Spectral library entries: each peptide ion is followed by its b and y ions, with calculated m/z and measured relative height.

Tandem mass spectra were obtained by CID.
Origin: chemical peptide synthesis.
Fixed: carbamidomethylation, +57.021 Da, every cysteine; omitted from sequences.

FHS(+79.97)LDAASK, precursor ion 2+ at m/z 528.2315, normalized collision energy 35
285.135 | 999 b2,
454.697 | 969 y8++,
771.328 | 819 y7,
376.219 | 619 y4,
491.246 | 410 y5,
604.330 | 400 y6,
680.244 | 390 b5,
234.145 | 160 y2,
452.133 | 130 b3,
822.318 | 130 b7,
305.182 | 100 y3,
751.281 | 100 b6,
909.350 | 70 b8,
565.217 | 40 b4,
908.387 | 30 y8,
340.626 | 20 b5++,
411.663 | 10 b7++

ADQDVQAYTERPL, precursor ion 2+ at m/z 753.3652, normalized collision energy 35
1277.576 | 999 b11,
615.346 | 849 y5,
977.505 | 759 y8,
639.291 | 589 b11++,
849.446 | 509 y7,
891.384 | 509 b8,
778.409 | 500 y6,
529.225 | 370 b5,
385.256 | 300 y3,
728.321 | 280 b7,
229.155 | 240 y2,
657.284 | 210 b6,
1121.475 | 200 b10,
514.298 | 190 y4,
660.333 | 160 y11++,
992.432 | 110 b9,
687.818 | 100 b12++,
1076.573 | 100 y9,
430.157 | 90 b4,
1191.600 | 70 y10,
717.847 | 50 y12++,
315.130 | 40 b3

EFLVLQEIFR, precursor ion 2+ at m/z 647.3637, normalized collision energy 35
904.525 | 999 y7,
1017.609 | 484 y8,
972.540 | 272 b8,
346.690 | 121 y5++,
730.413 | 121 b6,
859.456 | 121 b7,
1119.609 | 121 b9,
805.457 | 61 y6

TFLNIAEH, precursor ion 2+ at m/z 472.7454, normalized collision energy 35
696.367 | 999 y6,
249.123 | 450 b2,
583.283 | 290 y5,
356.156 | 160 y3,
362.207 | 110 b3,
589.334 | 60 b5,
156.077 | 30 y1,
285.119 | 30 y2,
422.222 | 30 y7++,
348.687 | 20 y6++,
660.372 | 10 b6